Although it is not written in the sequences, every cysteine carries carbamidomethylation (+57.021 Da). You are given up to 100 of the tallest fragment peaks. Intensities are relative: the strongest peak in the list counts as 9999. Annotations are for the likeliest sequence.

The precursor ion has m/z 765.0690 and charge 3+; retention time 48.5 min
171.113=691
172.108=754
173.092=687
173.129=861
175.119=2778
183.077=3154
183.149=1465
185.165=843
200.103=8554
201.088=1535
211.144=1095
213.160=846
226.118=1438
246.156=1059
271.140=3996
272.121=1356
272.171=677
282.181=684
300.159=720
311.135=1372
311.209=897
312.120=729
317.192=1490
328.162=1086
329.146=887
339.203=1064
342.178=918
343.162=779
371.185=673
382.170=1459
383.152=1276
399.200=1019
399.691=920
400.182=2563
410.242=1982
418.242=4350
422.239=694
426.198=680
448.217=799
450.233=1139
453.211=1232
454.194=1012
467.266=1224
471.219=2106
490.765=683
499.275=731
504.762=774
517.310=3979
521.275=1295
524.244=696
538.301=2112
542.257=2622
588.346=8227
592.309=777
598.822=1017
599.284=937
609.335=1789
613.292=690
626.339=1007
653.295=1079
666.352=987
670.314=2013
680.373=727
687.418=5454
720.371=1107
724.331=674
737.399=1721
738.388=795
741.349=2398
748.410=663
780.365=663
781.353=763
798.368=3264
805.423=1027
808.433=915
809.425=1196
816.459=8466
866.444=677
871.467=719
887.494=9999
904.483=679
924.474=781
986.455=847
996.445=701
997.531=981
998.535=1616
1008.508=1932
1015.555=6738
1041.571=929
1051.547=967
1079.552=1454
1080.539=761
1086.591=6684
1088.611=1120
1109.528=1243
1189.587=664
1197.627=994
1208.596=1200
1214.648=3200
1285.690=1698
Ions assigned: y1 +R at 175.119, y2 +A at 246.156, y3 +A at 317.192, y4 +T at 418.242, y5 +V at 517.310, y6 +A at 588.346, y7 +V at 687.418, y8 +E at 816.459, y9 +A at 887.494, y10 +Q at 1015.555, y11 +A at 1086.591, y12 +Q at 1214.648, y13 +A at 1285.690, y15^2 +PL at 748.410, b2 +AQ at 200.103, b3 +A at 271.140, b4 +E at 400.182, b5 +A at 471.219, b6 +A at 542.257, b7 +Q at 670.314, b8 +A at 741.349, b9 +G at 798.368, b11 +PL at 1008.508, b12 +A at 1079.552, y10-H2O at 997.531, y10-NH3 at 998.535, y10-H2O^2 at 499.275, y12-NH3 at 1197.627, y12-H2O^2 at 598.822, b2-NH3 at 183.077, b4-H2O at 382.170, b4-NH3 at 383.152, b5-H2O at 453.211, b5-NH3 at 454.194, b6-H2O at 524.244, b7-NH3 at 653.295, b8-NH3 at 724.331, b9-H2O at 780.365, b9-NH3 at 781.353, b13-H2O at 1189.587, a2 at 172.108, a12 at 1051.547, VA internal at 171.113, TA internal at 173.092, PL-CO internal at 183.149, AE internal at 201.088, PL internal at 211.144, AGP internal at 226.118, PLA internal at 282.181, QAE-H2O internal at 311.135, QAQ internal at 328.162, QAE internal at 329.146, AGPL internal at 339.203, AAQA internal at 342.178, AEAA internal at 343.162, AQAQ internal at 399.200, PLAQ internal at 410.242, PLAQAQ internal at 609.335
Best match: AQAEAAQAGPLAQAQAEVAVTAAR
Confidence: confident
PTMs: none
Molecular formula: C96H161N31O34
Calculated monoisotopic mass: 2292.1822 Da
Precursor error: +1.3 ppm
Explained intensity: 77%
Cleavages seen: 21 of 23
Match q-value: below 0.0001
From protein: Membrane protein (Partial) putative signaling pathway G-protein coupled receptor protein (FRAAL0521, Q0RTA5)

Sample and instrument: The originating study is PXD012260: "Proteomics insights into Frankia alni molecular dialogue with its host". Organism of origin: Frankia alni ACN14a. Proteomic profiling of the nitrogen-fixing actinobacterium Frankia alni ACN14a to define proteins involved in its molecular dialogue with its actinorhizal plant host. The sample: strain: ACN14a. Cleaved with trypsin. The mass spectrometer used for acquisition was Q Exactive.